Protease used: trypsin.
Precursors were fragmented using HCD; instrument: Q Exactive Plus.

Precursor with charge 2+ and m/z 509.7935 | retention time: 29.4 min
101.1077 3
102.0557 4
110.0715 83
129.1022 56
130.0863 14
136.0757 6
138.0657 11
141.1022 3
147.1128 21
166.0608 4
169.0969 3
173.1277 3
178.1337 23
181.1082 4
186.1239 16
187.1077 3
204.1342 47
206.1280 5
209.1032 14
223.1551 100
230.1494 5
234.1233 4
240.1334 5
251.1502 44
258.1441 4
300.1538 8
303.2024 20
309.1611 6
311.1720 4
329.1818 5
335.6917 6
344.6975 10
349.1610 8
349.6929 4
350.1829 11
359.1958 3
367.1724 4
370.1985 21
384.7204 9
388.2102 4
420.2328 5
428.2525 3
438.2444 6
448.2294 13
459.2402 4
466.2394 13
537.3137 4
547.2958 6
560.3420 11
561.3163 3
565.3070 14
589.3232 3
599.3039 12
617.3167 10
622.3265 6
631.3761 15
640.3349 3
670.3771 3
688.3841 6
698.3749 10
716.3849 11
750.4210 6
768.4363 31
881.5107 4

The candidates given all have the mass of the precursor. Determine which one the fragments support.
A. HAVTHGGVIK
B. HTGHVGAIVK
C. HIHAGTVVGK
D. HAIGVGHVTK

Candidate C. Per candidate, the matched b and y ions number 3 for A, 2 for B, 14 for C and 3 for D.

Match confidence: near certain, 99%
Identified fragments:
| m/z | ion |
|---|---|
| 147.1128 | y1 |
| 204.1342 | y2 |
| 303.2024 | y3 |
| 560.3420 | y6 |
| 631.3761 | y7 |
| 768.4363 | y8 |
| 384.7204 | y8++ |
| 881.5107 | y9 |
| 251.1502 | b2 |
| 388.2102 | b3 |
| 459.2402 | b4 |
| 617.3167 | b6 |
| 309.1611 | b6++ |
| 716.3849 | b7 |
| 129.1022 | y1-H2O |
| 130.0863 | y1-NH3 |
| 186.1239 | y2-H2O |
| 187.1077 | y2-NH3 |
| 750.4210 | y8-H2O |
| 370.1985 | b3-H2O |
| 599.3039 | b6-H2O |
| 300.1538 | b6-H2O++ |
| 698.3749 | b7-H2O |
| 349.6929 | b7-H2O++ |
| 223.1551 | a2 |
| 589.3232 | a6 |
| 688.3841 | a7 |
| 181.1082 | int HA-CO |
| 209.1032 | int HA |
| 240.1334 | int GTV-H2O |
| 258.1441 | int GTV |
| 329.1818 | int AGTV |
| 367.1724 | int HAGT |
| 101.1077 | imm. K |
| 110.0715 | imm. H |